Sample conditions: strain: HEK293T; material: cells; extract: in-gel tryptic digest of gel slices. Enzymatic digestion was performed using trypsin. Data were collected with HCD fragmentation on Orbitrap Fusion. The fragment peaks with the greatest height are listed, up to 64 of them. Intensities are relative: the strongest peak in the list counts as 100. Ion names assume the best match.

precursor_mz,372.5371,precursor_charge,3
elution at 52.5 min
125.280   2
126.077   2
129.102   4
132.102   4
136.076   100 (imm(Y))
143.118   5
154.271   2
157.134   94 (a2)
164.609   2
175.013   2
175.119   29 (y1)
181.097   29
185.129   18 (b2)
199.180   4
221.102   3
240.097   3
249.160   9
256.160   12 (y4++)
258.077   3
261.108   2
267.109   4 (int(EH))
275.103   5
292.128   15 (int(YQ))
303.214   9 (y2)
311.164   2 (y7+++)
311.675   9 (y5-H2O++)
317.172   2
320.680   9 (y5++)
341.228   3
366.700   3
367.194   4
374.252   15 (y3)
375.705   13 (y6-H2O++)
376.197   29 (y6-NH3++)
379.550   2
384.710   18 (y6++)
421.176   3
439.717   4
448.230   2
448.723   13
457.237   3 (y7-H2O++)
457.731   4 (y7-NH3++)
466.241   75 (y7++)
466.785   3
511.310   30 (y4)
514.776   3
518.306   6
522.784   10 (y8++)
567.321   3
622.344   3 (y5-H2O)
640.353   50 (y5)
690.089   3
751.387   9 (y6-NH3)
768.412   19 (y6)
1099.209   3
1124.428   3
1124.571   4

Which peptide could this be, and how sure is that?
{"ALYQEHAKR": 0.99}